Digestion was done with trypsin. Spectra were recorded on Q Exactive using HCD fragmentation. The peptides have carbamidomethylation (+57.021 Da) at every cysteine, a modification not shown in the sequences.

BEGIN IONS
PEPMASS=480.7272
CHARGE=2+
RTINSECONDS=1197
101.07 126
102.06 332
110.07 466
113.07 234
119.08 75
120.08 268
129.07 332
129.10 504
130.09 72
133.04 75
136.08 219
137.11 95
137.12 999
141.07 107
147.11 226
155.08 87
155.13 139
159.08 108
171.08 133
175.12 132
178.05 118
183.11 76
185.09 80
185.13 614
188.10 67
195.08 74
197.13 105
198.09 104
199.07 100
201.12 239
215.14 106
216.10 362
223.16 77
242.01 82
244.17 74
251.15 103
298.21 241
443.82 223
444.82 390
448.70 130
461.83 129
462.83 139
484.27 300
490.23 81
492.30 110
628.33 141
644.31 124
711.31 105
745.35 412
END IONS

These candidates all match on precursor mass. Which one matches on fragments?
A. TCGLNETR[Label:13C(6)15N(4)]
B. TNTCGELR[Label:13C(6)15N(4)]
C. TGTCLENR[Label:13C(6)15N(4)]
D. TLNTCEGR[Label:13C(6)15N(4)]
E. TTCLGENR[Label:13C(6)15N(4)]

Candidate B. Tally of matched b and y ions: 1 for A, 6 for B, 2 for C, 2 for D and 1 for E.

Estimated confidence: secure, 99%
Annotated peaks:
- immonium E, 102.06
- immonium C(cam), 133.04
- y1, 185.13
- a2, 188.10
- b2-H2O, 198.09
- b2-NH3, 199.07
- b2, 216.10
- y2, 298.21
- y4, 484.27
- y5, 644.31
- y6, 745.35